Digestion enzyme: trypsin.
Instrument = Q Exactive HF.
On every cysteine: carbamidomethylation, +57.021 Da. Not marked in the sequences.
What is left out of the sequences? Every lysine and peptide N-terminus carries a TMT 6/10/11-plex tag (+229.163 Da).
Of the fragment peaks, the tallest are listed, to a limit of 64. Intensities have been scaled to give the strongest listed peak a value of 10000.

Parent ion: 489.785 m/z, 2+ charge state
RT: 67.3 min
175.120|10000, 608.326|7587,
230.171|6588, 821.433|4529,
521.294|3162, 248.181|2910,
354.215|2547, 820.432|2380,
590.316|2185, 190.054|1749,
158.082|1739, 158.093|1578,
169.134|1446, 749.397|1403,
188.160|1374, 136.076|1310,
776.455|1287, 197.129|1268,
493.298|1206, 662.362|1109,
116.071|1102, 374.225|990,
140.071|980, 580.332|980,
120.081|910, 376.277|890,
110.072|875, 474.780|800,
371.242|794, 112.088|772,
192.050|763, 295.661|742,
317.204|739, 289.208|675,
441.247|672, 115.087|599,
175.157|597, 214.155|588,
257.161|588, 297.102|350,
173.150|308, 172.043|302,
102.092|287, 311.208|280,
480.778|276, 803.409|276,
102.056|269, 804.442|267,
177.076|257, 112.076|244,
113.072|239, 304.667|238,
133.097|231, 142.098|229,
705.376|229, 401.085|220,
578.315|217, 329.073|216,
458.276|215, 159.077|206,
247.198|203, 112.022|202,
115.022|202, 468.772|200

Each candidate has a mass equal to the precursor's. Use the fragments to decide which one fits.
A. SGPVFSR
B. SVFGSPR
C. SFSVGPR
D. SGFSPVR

The answer is D, SGFSPVR. Matches (b and y ions) = 5 for A, 4 for B, 4 for C and 10 for D.

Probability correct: 0.99
What each peak is: 175.120 is y1 +R, 371.242 is y3 +PV, 458.276 is y4 +S, 662.362 is y6 +GF, 317.204 is b1 +S, 374.225 is b2 +G, 521.294 is b3 +F, 608.326 is b4 +S, 705.376 is b5 +P, 804.442 is b6 +V, 158.093 is y1-NH3, 257.161 is y2-NH3, 354.215 is y3-NH3, 441.247 is y4-NH3, 590.316 is b4-H2O, 289.208 is a1, 493.298 is a3, 580.332 is a4, 776.455 is a6, 480.778 is prec-H2O++, 169.134 is internal PV-CO, 197.129 is internal PV, 112.088 is imm. R-NH3, 120.081 is imm. F, 230.171 is whole tag